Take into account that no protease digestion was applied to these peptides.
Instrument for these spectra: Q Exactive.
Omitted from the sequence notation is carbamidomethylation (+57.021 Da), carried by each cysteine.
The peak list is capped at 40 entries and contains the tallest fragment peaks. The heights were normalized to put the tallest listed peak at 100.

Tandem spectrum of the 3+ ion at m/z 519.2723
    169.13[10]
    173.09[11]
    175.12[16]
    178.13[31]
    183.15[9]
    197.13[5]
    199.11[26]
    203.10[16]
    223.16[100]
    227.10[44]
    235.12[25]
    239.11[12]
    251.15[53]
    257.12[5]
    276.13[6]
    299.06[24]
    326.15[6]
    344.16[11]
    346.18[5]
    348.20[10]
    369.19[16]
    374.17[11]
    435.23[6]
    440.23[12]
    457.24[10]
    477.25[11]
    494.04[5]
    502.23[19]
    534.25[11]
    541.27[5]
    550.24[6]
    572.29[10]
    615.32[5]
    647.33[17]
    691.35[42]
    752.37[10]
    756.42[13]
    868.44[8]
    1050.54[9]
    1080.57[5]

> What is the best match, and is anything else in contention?
HIPEFQLPHLSHT (99%)

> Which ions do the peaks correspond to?
PE-CO internal	199.11
a2	223.16
PE internal	227.10
PH internal	235.12
y2-H2O	239.11
b2	251.15
y2	257.12
FQ internal	276.13
y3-H2O	326.15
y3	344.16
y6^2+	346.18
b3	348.20
PEF internal	374.17
PHLS internal	435.23
y4	457.24
b4	477.25
PEFQ internal	502.23
PHLSH internal	572.29
y6	691.35
b6	752.37

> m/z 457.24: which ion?
Peak m/z 457.24 -> y4: the last 4 residues (LSHT), charge 1+.

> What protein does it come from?
Apolipoprotein B-100 (Apob, E9Q414, Mus musculus), residues 2731 to 2743.